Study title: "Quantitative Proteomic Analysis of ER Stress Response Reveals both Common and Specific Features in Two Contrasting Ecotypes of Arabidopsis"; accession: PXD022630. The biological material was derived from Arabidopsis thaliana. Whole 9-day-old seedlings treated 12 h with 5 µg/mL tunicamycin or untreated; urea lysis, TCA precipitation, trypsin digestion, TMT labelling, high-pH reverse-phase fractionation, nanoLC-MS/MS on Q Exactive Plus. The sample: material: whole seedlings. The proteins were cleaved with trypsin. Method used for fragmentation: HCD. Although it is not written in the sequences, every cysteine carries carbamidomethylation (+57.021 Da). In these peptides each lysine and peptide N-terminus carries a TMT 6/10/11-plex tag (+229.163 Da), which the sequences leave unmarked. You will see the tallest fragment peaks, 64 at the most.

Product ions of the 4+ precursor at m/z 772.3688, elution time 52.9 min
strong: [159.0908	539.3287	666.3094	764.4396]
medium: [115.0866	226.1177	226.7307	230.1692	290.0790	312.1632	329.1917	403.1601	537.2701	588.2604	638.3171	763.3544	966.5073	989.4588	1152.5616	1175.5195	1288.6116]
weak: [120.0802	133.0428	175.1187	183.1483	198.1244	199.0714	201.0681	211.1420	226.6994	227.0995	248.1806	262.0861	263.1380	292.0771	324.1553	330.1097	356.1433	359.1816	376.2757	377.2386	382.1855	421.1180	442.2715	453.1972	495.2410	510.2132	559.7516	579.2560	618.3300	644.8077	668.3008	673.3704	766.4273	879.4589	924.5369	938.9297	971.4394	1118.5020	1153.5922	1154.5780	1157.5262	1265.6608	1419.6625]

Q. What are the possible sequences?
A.
  FCEPPEEGLMCELLWSDPQPLPGR: almost certain

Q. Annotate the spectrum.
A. {"175.12": "y1", "329.19": "y3", "442.27": "y4", "539.33": "y5", "764.44": "y7", "879.46": "y8", "966.51": "y9", "1152.56": "y10", "1265.66": "y11", "377.24": "b1", "537.27": "b2", "666.31": "b3", "763.35": "b4", "989.46": "b6", "1118.50": "b7", "1175.52": "b8", "1288.61": "b9", "1419.66": "b10", "312.16": "y3-NH3", "971.44": "b6-H2O", "1157.53": "b8-H2O", "638.32": "a3", "183.15": "int. PL-CO", "198.12": "int. PQ-CO", "211.14": "int. PL", "226.12": "int. PQ", "227.10": "int. EP", "262.09": "int. CE-CO", "290.08": "int. CE", "292.08": "int. MC", "324.16": "int. EPP", "356.14": "int. PEE", "403.16": "int. CEL", "421.12": "int. MCE", "453.20": "int. EPPE", "510.21": "int. PPEEG", "120.08": "imm. F", "133.04": "imm. C(cam)", "159.09": "imm. W", "230.17": "tag ion"}

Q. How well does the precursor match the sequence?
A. We calculate m/z 772.3710, so the error is -2.9 ppm.